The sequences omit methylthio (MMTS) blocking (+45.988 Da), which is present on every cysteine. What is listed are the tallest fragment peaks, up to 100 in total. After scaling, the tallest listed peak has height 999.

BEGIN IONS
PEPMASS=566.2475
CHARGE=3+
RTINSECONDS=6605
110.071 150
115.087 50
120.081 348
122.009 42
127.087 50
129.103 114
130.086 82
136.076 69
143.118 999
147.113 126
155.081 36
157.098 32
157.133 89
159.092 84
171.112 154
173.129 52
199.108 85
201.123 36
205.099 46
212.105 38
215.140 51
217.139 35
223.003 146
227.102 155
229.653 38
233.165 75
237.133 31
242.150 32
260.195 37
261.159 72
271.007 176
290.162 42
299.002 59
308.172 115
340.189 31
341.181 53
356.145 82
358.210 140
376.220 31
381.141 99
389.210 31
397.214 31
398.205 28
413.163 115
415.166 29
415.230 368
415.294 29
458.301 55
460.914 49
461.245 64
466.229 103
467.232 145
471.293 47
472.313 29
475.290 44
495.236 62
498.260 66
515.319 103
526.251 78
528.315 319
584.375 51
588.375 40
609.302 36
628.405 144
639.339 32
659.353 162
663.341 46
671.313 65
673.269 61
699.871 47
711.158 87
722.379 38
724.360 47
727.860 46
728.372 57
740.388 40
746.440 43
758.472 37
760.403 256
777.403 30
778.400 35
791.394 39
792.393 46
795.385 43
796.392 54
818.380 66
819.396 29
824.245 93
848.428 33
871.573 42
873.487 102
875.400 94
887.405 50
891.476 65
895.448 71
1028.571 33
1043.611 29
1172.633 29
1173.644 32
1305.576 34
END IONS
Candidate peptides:
  CCPEEGILTMLGPNK, probability 0.99
Mods: only the fixed ones
Elemental formula: C69H117N17O22S5
Calculated mass: 1695.7163 Da
Precursor mass error: +2.6 ppm
Share of listed intensity explained: 31%
Bond coverage: 11 of 14
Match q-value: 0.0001
Protein match: Kynurenine 3-monooxygenase (Kmo, O88867)
Protein positions: 139-153
Neutral mass: 1695.721 Da
Residues whose order the peaks leave open: P3-E4, E5-G6
Peak annotations:
415.230: y4
528.315: y5
760.403: y7
271.007: a2
659.353: y6
358.210: y3
147.113: y1
129.103: y1-H2O
873.487: y8
824.245: b7
711.158: b6
130.086: y1-NH3
356.145: int(PEE)
526.251: int(PEEGI)
261.159: y2
299.002: b2
341.181: y3-NH3
699.871: y13^2
122.009: a1
1173.644: y11 M+1
639.339: int(PEEGIL)
1172.633: y11
398.205: y4-NH3

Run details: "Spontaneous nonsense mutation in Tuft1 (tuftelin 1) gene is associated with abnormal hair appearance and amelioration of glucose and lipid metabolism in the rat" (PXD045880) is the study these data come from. The sample was prepared from Rattus norvegicus. Recorded for this sample: strain: BXH6 recombinant inbred; material: liver; genotype: Tuft1 nonsense mutant. Proteins were cut into peptides with trypsin. Acquired on Orbitrap Exploris 480 with HCD.